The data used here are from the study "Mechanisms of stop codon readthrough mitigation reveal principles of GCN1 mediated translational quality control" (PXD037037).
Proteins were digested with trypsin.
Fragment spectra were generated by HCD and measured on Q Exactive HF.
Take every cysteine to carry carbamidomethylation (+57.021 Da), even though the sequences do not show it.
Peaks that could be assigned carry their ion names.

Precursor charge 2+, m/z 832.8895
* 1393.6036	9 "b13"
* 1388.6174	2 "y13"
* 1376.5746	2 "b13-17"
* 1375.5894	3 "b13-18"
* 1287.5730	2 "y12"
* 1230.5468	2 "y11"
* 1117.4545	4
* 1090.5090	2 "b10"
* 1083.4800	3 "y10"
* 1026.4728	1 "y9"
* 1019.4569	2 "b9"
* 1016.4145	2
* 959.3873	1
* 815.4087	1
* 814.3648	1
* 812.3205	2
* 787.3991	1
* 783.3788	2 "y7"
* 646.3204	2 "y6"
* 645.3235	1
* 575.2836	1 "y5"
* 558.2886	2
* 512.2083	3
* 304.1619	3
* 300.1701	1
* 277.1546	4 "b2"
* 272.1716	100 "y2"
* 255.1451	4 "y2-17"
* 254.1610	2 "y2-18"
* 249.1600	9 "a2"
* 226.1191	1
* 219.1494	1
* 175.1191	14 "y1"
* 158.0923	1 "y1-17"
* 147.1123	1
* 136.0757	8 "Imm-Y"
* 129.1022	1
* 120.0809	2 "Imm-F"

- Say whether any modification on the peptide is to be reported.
  No, nothing to report.

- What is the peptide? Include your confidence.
  YLTGFGNEHATSDPR (firm, 99%)